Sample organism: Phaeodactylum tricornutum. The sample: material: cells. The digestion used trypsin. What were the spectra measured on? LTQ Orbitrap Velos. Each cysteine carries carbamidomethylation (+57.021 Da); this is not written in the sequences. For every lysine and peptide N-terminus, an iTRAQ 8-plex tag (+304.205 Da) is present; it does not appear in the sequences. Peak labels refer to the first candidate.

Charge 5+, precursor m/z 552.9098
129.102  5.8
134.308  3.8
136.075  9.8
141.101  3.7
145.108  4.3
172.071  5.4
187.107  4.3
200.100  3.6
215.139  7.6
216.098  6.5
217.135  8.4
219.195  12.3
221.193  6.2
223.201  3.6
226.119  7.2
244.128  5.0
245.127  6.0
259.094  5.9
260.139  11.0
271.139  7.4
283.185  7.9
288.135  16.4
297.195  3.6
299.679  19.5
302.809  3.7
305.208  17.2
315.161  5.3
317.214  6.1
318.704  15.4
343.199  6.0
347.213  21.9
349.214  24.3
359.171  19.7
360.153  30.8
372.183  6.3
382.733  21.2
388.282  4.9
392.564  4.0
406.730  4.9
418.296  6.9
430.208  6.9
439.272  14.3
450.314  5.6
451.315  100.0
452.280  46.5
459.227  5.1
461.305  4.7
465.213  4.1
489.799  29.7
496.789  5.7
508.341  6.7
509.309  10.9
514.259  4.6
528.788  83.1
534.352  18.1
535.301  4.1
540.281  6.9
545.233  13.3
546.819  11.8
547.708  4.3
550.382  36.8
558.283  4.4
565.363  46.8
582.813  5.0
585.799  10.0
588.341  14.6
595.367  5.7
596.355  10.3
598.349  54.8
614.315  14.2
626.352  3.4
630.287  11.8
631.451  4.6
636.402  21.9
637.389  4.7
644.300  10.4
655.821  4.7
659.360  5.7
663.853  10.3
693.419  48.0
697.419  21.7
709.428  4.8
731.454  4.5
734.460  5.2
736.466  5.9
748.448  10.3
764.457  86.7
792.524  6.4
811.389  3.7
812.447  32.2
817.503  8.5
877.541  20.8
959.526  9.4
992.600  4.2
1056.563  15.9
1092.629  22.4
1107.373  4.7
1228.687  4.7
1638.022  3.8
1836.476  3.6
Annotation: 451.315 y1, 598.349 y2, 299.679 y2^2, 697.419 y3, 349.214 y3^2, 812.447 y4, 406.730 y4^2, 959.526 y5, 1056.563 y6, 528.788 y6^2, 585.799 y7^2, 614.315 y8^2, 663.853 y9^2, 452.280 b1, 565.363 b2, 636.402 b3, 693.419 b4, 764.457 b5, 877.541 b6, 1092.629 b9, 534.352 y2-CH4SO, 317.214 y3-CH4SO^2, 748.448 y4-CH4SO, 496.789 y6-CH4SO^2, 736.466 a5, 172.071 GN internal, 187.107 SV internal, 200.100 AGA internal, 215.139 IT internal, 216.098 TGG internal, 226.119 VGS-H2O internal, 244.128 VGS internal, 245.127 PF internal, 271.139 VGN internal, 343.199 GAIT internal, 359.171 NPF internal, 360.153 PFD internal
Rank 1: FLAGAITGGVGSVVGNPFDVM(ox)K [very high, 99%]
Mods: oxidation on M21
Calculated mass: 2759.5141 Da
Precursor mass error: -0.6 ppm
Share of listed intensity explained: 62%
Backbone bonds with an ion: 16 of 21
Taxon: Phaeodactylum tricornutum
Observed mass: 2759.513 Da